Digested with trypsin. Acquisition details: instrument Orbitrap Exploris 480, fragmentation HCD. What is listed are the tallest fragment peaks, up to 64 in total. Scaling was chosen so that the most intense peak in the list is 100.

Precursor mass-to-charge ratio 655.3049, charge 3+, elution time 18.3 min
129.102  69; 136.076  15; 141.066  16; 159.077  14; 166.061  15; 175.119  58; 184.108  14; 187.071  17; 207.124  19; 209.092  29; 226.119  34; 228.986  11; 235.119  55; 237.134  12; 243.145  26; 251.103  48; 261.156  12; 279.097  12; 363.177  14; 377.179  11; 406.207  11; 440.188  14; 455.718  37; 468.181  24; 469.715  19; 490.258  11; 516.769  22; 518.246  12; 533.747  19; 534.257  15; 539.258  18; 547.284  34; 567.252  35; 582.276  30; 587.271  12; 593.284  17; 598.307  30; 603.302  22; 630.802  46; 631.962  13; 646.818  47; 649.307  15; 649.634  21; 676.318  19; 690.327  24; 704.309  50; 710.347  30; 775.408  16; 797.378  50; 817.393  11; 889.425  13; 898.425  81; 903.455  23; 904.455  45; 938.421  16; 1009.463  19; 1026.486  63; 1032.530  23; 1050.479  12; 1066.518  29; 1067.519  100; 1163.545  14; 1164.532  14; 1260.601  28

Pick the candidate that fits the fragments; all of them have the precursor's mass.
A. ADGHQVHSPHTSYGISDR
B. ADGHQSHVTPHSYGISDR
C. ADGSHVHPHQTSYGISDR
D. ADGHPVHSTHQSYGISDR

C, namely ADGSHVHPHQTSYGISDR.

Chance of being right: 0.99
Ions assigned: [(175.12, "y1"), (377.18, "y3"), (490.26, "y4"), (547.28, "y5"), (710.35, "y6"), (797.38, "y7"), (898.43, "y8"), (1026.49, "y9"), (1163.55, "y10"), (582.28, "y10^2"), (1260.60, "y11"), (630.80, "y11^2"), (817.39, "y14^2"), (889.43, "y16^2"), (593.28, "y16^3"), (187.07, "b2"), (468.18, "b5"), (567.25, "b6"), (704.31, "b7"), (938.42, "b9"), (469.72, "b9^2"), (533.75, "b10^2"), (1009.46, "y9-NH3"), (690.33, "y12-H2O^2"), (159.08, "a2"), (440.19, "a5"), (539.26, "a6"), (676.32, "a7"), (649.31, "p-H2O^3"), (649.63, "p-NH3^3"), (207.12, "internal HP-CO"), (235.12, "internal HP"), (237.13, "internal HV"), (251.10, "internal SY"), (363.18, "internal PHQ"), (136.08, "imm Y")]